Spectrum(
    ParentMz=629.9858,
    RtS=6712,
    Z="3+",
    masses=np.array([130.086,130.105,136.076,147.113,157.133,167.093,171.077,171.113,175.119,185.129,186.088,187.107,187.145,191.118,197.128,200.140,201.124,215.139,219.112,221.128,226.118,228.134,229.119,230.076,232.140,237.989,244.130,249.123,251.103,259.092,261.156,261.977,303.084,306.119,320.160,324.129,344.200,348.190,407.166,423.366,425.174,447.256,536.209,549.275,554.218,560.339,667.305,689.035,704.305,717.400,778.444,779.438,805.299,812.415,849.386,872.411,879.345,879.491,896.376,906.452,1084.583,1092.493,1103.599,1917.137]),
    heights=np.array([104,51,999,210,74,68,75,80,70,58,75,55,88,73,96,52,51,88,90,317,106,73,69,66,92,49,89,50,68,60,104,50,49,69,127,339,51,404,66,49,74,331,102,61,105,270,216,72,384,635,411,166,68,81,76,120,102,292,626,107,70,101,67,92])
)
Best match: (cam)-EHTEINDLTFAIVSNK
Chance of being right: 0.50
Runners-up: EH(cam)TEINDLTFAIVSNK (prob. 0.15); E(cam)HTEINDLTFAIVSNK (prob. 0.05)
The site of the modification is ambiguous.
Peak identities, assuming the first:
- y(1), 147.113
- y(2), 261.156
- y(3), 348.190
- y(4), 447.256
- y(5), 560.339
- y(7), 778.444
- y(8), 879.491
- b(2), 324.129
- b(3), 425.174
- b(4), 554.218
- b(5), 667.305
- b(7), 896.376
- y(1)-NH3, 130.086
- y(2)-NH3, 244.130
- b(2)-H2O, 306.119
- b(3)-H2O, 407.166
- b(4)-H2O, 536.209
- b(7)-NH3, 879.345
- b(9)-H2O, 1092.493
- int. AI-CO, 157.133
- int. AI, 185.129
- int. VS, 187.107
- int. LT-CO, 187.145
- int. FA-CO, 191.118
- int. LT-H2O, 197.128
- int. IN-CO, 200.140
- int. DL-CO, 201.124
- int. LT, 215.139
- int. FA, 219.112
- int. TF-CO, 221.128
- int. IN, 228.134
- int. DL, 229.119
- int. ND, 230.076
- int. TF, 249.123
- int. TFA, 320.160

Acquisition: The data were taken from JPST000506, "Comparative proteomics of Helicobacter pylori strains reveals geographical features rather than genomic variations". Sample conditions: organism: Helicobacter pylori. Peptides were produced with trypsin as the protease.